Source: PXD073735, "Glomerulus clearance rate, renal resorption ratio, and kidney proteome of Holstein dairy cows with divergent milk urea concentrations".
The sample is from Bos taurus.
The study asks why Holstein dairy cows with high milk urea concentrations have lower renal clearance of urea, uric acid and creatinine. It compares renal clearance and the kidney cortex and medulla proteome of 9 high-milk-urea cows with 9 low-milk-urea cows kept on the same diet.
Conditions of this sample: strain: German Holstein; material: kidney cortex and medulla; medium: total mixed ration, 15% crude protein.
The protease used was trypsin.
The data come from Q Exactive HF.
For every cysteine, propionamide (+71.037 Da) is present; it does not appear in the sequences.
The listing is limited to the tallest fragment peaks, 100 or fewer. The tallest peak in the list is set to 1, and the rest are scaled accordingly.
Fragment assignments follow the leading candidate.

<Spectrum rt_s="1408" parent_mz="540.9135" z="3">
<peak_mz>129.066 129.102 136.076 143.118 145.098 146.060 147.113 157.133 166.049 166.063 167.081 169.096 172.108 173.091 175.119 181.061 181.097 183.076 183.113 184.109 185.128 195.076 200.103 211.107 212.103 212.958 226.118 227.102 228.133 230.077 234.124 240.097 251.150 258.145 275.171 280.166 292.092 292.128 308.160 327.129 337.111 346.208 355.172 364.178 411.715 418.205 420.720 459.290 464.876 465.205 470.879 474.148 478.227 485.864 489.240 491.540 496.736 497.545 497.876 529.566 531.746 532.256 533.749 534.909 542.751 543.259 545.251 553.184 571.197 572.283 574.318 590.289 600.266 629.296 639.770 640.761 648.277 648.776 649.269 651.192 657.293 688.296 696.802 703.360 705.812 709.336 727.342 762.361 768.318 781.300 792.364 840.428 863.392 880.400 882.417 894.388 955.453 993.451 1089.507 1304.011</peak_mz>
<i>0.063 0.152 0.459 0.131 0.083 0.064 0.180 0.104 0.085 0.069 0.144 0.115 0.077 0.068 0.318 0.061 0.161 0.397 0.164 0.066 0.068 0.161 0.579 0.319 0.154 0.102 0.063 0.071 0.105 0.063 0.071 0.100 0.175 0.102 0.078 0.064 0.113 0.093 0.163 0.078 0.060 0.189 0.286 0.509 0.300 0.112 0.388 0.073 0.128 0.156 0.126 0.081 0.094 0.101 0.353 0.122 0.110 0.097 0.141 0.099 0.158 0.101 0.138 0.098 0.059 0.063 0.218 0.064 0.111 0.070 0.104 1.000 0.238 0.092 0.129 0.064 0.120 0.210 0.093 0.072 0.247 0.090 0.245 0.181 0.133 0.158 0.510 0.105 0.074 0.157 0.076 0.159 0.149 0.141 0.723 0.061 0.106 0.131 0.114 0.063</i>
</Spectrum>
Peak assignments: y1+ at 175.119, y3+ at 418.205, y4+ at 489.240, y5+ at 590.289, y6+ at 727.342, y6++ at 364.178, y7+ at 840.428, y7++ at 420.720, y8+ at 955.453, y8++ at 478.227, y9++ at 542.751, y10++ at 600.266, y11++ at 657.293, y12++ at 705.812, y12+++ at 470.879, b2+ at 211.107, b3+ at 308.160, b7+ at 781.300, b8+ at 894.388, y5-H2O+ at 572.283, y6-H2O+ at 709.336, y6-H2O++ at 355.172, y7-H2O++ at 411.715, y9-H2O++ at 533.749, y11-H2O++ at 648.277, y11-NH3++ at 648.776, y12-H2O++ at 696.802, a2+ at 183.113, a3+ at 280.166, prec-H2O+++ at 534.909, int(TA-CO) at 145.098, int(N(-nh3)P-CO) at 167.081, int(TA) at 173.091, int(PN-CO) at 184.109, int(N(-nh3)P) at 195.076, int(PN) at 212.103, int(ND) at 230.077, int(IH) at 251.150, int(PND) at 327.129, int(NDED) at 474.148, int(PNDED) at 571.197
Candidates, best first:
#1 LN(-nh3)PNDEDIHTANER - 0.55
#2 LNPN(-nh3)DEDIHTANER - 0.15
#3 something unlisted - 0.30
The site of the modification is ambiguous.